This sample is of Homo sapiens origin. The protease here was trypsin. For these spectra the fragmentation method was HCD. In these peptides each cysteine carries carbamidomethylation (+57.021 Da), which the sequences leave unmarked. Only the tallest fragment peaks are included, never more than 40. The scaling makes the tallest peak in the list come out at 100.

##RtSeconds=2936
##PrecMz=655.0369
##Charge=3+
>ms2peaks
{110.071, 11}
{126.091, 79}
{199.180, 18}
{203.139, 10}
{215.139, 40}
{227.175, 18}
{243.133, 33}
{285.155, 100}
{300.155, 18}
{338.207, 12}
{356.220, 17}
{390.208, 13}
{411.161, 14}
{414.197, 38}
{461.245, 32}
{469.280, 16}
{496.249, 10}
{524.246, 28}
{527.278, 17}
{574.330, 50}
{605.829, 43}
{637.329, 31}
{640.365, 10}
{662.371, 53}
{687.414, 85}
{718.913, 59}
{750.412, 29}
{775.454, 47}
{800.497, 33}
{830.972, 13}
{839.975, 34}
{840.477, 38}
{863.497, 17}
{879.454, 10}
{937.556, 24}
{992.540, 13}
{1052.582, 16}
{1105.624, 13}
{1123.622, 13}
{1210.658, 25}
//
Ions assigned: 390.208: y_4, 461.245: y_5, 574.330: y_6, 687.414: y_7, 800.497: y_8, 937.556: y_9, 469.280: y_9(2+), 1052.582: y_10, 1123.622: y_11, 1210.658: y_12, 605.829: y_12(2+), 662.371: y_13(2+), 718.913: y_14(2+), 775.454: y_15(2+), 839.975: y_16(2+), 285.155: b_3, 414.197: b_4, 527.278: b_5, 640.365: b_6, 840.477: b_8, 830.972: y_16-H2O(2+), 199.180: internal IL-CO, 215.139: internal EI-CO, 227.175: internal IL, 243.133: internal EI, 411.161: internal SADH, 110.071: Imm-H
Proposed peptides:
#1 (ac)-GGKEILLSADHIIIATGGR (confidence 99%)
Modifications: acetylation on the N-terminus
Calculated monoisotopic mass: 1962.0898 Da
Intensity explained: 76%
Cleavages seen: 13 of 18
Taxon: Homo sapiens
Residues the ladder does not order: G1-K3, T16-R19